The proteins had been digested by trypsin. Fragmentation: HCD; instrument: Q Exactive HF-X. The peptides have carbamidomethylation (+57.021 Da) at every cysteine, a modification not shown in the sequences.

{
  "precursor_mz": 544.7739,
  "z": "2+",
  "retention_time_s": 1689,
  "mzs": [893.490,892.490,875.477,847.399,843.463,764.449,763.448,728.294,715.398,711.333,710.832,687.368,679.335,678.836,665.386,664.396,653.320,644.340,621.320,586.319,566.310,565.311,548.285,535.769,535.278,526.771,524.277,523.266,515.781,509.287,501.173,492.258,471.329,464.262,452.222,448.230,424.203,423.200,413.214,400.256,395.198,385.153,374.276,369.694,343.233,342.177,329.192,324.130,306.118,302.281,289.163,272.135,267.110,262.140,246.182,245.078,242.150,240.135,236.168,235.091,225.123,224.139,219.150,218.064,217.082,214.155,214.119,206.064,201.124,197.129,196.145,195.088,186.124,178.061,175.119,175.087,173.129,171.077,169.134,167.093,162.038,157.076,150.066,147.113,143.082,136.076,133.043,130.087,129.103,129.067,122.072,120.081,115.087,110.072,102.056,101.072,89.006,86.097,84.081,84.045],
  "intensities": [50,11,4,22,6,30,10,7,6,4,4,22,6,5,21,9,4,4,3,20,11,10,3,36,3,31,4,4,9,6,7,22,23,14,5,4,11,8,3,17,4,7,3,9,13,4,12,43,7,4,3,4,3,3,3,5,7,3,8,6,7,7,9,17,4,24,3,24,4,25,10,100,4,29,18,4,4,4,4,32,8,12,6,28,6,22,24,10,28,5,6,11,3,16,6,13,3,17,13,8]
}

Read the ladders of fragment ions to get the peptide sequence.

Precursor (2+) at m/z 544.7739: neutral mass 1087.533 Da.

The y ladder begins at 19.018 (water plus a proton) and is read from the C-terminus:
y1 147.113: +128.095 = K
y2 246.182: +99.069 = V
y3 343.233: +97.051 = P
y4 400.256: +57.023 = G
y? 586.319: +186.063 = a gap consistent with W, or A + D, or E + G
y? 687.368: +101.049 = T
y? 847.399: +160.031 = C(+57.02)
Subtracting the last y ion from MH+: 241.14 = a gap consistent with L/I + Q

These singly charged ions give only part of the sequence: {241.14}CT{186.063}GPVK.

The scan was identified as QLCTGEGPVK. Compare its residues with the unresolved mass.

241.14: QL, 241.143 by calculation
186.063: GE, 186.064 by calculation
The peptide's calculated mass is 1087.533 Da.

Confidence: 0.99
Ion assignments: 147.113 y1, 246.182 y2, 343.233 y3, 400.256 y4, 586.319 y6, 687.368 y7, 847.399 y8, 424.203 y8²⁺, 242.150 b2, 129.103 y1-H2O, 130.087 y1-NH3, 224.139 b2-H2O, 225.123 b2-NH3, 385.153 b3-NH3, 101.072 a1, 214.155 a2, 535.769 p-H2O²⁺, 84.045 imm E-H2O, 84.081 imm K-NH3, 86.097 imm L/I, 102.056 imm E, 133.043 imm C(cam)